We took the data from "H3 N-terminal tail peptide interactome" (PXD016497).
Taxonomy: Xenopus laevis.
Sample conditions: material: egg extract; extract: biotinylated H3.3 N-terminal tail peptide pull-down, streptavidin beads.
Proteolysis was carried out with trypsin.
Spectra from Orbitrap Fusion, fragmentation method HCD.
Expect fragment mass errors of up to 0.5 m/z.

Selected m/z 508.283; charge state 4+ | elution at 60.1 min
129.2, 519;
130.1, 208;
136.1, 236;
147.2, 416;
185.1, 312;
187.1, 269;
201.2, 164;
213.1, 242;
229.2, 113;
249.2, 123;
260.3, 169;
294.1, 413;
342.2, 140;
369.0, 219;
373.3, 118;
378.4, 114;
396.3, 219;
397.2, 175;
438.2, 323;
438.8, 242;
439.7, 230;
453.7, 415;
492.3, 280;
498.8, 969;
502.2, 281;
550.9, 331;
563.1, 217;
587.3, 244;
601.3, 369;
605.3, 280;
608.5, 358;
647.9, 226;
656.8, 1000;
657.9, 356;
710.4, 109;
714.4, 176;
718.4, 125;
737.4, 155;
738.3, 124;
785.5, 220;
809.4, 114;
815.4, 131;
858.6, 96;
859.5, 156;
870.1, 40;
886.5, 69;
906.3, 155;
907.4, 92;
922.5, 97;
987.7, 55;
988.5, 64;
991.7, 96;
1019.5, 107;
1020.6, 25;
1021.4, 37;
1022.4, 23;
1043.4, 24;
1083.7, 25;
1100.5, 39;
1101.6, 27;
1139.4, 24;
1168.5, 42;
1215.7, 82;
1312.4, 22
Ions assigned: 147.2 y1+ | 294.1 y2+ | 858.6 y7+ | 987.7 y8+ | 1100.5 y9+ | 550.9 y9++ | 1215.7 y10+ | 608.5 y10++ | 656.8 y11++ | 438.2 y11+++ | 605.3 b5+ | 718.4 b6+ | 815.4 b7+ | 1043.4 b9+ | 129.2 y1-H2O+ | 647.9 y11-H2O++ | 587.3 b5-H2O+ or b10++ | 1101.6 y9+ isotope
Rank 1: KIEFSLPDLEGRTHIFK
Conf.: secure
Other possibilities: none
Mods: none
Formula: C94H148N24O26
Share of listed intensity explained: 37%
Cleavages seen: 8 of 16
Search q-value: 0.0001
Residues the ladder does not order: K1-S5, G11-I15